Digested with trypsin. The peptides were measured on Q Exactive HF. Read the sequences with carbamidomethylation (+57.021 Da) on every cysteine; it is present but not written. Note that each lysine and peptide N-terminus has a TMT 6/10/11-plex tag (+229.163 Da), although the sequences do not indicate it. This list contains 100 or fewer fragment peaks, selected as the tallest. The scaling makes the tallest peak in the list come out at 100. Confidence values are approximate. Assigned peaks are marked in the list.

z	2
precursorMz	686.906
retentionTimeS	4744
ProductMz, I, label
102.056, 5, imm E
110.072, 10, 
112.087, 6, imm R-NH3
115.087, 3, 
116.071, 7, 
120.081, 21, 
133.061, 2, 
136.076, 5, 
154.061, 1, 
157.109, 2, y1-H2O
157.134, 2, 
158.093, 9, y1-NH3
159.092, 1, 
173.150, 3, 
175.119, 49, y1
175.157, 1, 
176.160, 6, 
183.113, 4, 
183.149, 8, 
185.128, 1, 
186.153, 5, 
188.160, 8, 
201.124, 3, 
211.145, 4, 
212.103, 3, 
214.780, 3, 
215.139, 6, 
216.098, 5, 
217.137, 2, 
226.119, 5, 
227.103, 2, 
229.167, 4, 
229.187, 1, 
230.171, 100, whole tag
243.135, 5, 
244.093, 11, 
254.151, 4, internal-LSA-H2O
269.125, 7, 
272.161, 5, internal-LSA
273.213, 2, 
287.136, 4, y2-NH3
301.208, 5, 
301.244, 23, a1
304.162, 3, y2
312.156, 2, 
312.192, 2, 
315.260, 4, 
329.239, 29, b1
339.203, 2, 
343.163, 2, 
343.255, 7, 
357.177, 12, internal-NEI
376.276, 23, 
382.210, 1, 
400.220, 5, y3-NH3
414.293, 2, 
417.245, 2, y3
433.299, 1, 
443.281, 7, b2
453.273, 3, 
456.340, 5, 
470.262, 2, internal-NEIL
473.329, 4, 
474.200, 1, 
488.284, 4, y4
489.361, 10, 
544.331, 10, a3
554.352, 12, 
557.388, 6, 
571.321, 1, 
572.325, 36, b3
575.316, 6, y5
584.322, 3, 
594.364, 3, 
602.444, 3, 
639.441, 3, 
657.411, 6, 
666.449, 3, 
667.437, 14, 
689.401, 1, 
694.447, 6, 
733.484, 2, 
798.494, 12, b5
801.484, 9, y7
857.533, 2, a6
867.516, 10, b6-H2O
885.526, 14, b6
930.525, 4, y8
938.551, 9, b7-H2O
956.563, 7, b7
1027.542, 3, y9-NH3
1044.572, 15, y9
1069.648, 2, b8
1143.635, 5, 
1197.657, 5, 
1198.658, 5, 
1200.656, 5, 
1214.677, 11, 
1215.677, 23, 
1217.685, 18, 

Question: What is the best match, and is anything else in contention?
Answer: VNEILSALER
How sure: 99%

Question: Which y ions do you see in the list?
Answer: y1, y2, y3, y4, y5, y7, y8 and y9.

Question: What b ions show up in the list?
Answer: b1, b2, b3, b5, b6, b7 and b8.